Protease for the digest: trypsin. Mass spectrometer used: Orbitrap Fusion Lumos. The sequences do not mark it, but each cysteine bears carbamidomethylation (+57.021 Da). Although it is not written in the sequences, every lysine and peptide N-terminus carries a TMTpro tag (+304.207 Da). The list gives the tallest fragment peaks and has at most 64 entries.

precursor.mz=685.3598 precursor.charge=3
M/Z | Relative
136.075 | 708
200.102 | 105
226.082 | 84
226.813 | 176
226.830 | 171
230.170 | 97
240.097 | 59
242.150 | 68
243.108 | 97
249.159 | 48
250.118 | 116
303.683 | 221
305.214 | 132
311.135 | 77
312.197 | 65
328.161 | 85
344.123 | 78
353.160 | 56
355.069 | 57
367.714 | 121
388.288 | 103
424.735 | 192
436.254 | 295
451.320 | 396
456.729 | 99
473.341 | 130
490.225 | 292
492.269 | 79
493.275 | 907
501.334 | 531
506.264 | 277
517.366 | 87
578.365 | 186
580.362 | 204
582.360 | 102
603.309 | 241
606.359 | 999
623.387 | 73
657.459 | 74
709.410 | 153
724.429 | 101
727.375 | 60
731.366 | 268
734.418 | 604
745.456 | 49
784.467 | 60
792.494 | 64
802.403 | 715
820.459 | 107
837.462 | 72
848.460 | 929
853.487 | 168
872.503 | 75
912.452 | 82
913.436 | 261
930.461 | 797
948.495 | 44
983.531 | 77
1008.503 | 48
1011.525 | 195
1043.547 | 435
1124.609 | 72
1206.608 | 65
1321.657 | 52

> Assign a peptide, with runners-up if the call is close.
1. MGLQNYLQAQIREEG - secure

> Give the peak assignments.
y4 (490.23), y5 (603.31), y6 (731.37), y7 (802.40), y8 (930.46), y9 (1043.55), y10 (1206.61), b1 (436.25), b2 (493.28), b3 (606.36), b4 (734.42), b5 (848.46), b6 (1011.53), b7 (1124.61), y8-18 (912.45), y8-17 (913.44), y8-18^2 (456.73), a3 (578.37), a6 (983.53), internal-QA (200.10), internal-LQ (242.15), internal-QN (243.11), internal-QAQ (328.16), imm Y (136.08), tag ion (305.21)

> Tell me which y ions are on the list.
y4, y5, y6, y7, y8, y9 and y10.